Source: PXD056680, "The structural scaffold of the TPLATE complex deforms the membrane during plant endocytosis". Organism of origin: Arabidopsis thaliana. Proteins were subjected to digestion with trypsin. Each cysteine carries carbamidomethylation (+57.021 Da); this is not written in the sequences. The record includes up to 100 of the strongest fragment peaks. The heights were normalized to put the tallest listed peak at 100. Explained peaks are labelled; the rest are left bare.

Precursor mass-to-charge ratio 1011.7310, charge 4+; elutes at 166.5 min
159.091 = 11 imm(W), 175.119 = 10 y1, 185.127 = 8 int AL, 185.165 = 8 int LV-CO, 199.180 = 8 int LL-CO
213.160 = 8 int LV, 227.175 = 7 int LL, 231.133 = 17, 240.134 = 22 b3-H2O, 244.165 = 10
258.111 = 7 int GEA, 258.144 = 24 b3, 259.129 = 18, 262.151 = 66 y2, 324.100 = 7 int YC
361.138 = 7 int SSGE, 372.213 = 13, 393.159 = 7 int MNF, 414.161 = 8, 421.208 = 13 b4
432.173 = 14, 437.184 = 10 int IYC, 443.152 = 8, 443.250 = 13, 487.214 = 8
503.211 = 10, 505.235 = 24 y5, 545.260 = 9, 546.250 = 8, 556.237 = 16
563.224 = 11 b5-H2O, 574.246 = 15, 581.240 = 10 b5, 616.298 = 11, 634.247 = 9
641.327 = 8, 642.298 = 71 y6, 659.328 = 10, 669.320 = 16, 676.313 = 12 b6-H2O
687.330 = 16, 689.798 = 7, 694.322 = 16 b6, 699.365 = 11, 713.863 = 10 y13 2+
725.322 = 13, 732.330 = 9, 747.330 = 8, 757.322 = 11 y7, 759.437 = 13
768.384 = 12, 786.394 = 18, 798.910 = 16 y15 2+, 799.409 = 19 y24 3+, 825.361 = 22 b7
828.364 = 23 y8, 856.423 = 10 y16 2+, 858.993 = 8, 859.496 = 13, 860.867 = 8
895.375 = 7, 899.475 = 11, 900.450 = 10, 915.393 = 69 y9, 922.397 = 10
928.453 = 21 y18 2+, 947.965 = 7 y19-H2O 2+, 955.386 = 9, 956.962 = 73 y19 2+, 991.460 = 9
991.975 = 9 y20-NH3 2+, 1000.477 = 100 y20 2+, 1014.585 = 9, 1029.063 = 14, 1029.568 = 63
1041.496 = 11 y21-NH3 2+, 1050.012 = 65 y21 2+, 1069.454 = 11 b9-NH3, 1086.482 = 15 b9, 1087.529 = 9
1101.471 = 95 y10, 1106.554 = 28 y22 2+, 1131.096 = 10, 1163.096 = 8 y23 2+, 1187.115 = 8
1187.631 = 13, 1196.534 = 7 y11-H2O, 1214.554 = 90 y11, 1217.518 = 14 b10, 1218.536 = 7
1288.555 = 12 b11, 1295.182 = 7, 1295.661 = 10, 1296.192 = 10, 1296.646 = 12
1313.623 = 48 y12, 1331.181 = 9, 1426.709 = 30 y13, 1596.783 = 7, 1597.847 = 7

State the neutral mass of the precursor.
4042.895 Da, where the mass equals 4 times (m/z − 1.00728).

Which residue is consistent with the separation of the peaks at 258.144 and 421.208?
Observed difference: 163.064. Matching residue: tyrosine (Y). Residue mass: 163.063.

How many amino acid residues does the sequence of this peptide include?
39 residues.

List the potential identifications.
GSIYCLMNFMASSGEALLVSGGSDGLLVLWSADHGADSR
Confidence in the match: 99%
Other contenders: none in contention

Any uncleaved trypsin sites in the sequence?
Zero missed sites.

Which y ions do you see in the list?
y1, y2, y5, y6, y7, y8, y9, y10, y11, y12, y13, y15, y16, y18, y19, y20, y21, y22, y23 and y24.

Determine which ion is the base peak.
The ion y20 2+ gives the peak at m/z 1000.477; it corresponds to the last 20 residues (SGGSDGLLVLWSADHGADSR), charge 2+.